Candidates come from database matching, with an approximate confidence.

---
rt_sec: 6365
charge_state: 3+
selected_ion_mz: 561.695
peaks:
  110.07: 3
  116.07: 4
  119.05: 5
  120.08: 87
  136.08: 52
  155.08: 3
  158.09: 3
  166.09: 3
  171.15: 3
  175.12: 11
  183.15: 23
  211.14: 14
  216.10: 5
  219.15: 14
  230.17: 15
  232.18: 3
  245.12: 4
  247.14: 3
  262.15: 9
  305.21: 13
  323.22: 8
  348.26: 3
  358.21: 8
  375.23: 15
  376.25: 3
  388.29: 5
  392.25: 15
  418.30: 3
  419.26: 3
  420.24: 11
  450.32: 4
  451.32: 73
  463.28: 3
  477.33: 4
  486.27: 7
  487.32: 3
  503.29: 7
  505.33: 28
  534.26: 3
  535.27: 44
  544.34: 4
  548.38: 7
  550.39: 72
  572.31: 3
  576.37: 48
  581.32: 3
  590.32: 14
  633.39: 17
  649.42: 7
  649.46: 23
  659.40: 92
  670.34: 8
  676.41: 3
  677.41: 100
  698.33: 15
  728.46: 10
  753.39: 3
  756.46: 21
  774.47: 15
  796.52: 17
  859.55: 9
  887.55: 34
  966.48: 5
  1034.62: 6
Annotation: 451.32 is y1, 550.39 is y2, 649.46 is y3, 796.52 is y4, 392.25 is b1, 505.33 is b2, 576.37 is b3, 677.41 is b4, 774.47 is b5, 887.55 is b6, 1034.62 is b7, 487.32 is b2-H2O, 659.40 is b4-H2O, 756.46 is b5-H2O, 477.33 is a2, 548.38 is a3, 649.42 is a4, 859.55 is a6, 183.15 is internal PI-CO, 211.14 is internal PI, 219.15 is internal FV-CO, 247.14 is internal FV, 358.21 is internal PIF, 120.08 is F immonium, 305.21 is intact tag
Peptide candidates:
* [TMTpro]-SLATPIFVVK[TMTpro] (0.99)
Mods: a TMTpro tag on the N-terminus and a TMTpro tag on K10
Formula: C68[13C]14H137N13[15N]4O19
Protein match: Villin-like protein (Vill, Q91YD6)
Protein positions: 682-691
Precursor neutral mass: 1682.063 Da

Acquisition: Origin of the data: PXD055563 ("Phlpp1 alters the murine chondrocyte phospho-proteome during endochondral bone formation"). The origin of the sample is Mus musculus. Experimental condition: material: chondrocytes; extract: total protein (unenriched); fraction: 12. Enzymatic digestion was performed using trypsin. These spectra were measured on Orbitrap Fusion Lumos.